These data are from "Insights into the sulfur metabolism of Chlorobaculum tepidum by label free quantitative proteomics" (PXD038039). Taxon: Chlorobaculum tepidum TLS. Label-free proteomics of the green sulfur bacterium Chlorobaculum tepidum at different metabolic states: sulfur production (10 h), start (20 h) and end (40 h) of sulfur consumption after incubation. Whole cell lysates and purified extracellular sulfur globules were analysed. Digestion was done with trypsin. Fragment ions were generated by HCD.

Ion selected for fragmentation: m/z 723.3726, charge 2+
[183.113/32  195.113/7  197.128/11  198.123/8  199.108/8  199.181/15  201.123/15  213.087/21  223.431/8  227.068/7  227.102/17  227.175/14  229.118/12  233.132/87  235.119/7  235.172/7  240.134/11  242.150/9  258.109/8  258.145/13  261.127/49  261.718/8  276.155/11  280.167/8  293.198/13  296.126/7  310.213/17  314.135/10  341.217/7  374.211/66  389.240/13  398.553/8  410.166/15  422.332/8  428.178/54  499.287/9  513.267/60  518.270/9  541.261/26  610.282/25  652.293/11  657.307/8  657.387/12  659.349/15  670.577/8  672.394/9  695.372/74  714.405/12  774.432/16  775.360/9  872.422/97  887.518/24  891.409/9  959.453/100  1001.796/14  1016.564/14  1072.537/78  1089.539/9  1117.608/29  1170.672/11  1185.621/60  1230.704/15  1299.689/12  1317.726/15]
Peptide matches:
1. M(ox)ILLSPQEQQSR (confidence 0.99)
Elemental formula: C60H104N18O21S
Theoretical neutral mass: 1444.7344 Da
Cleavages seen: 5 of 11
Source protein: 3-deoxy-D-manno-octulosonate 8-phosphate phosphatase KdsC (CT0824, Q8KE66)
Neutral mass: 1444.731 Da
Order not shown by the fragments: M1-I2, P6-E8, Q9-R12
Fragment ions: b2-64 = 197.128; a2 = 233.132; b2 = 261.127; b3-64 = 310.213; b3 = 374.211; y4 = 518.270; y7 = 872.422; y8 = 959.453; y9 = 1072.537; y10 = 1185.621